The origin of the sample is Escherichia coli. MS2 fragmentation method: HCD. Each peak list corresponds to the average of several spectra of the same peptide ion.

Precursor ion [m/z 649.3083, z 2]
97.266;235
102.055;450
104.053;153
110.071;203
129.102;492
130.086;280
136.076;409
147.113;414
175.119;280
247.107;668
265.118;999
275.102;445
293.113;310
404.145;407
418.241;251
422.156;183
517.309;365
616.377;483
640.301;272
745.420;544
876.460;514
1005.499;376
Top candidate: EYEMEVVRDK
Confidence: high
Mods: none
Molecular formula: C55H88N14O20S
Bond coverage: 7 of 9
Source protein: Carbamoyl phosphate synthase large chain (carB, P00968)
Position in protein: 215-224
Protein's organism: Escherichia coli
Peak identities:
147.113  y_1
418.241  y_3
517.309  y_4
616.377  y_5
745.420  y_6
876.460  y_7
1005.499  y_8
293.113  b_2
422.156  b_3
129.102  y_1-18
130.086  y_1-17
275.102  b_2-18
404.145  b_3-18
102.055  a_1
265.118  a_2
640.301  precursor-18^2
104.053  Imm-M
136.076  Imm-Y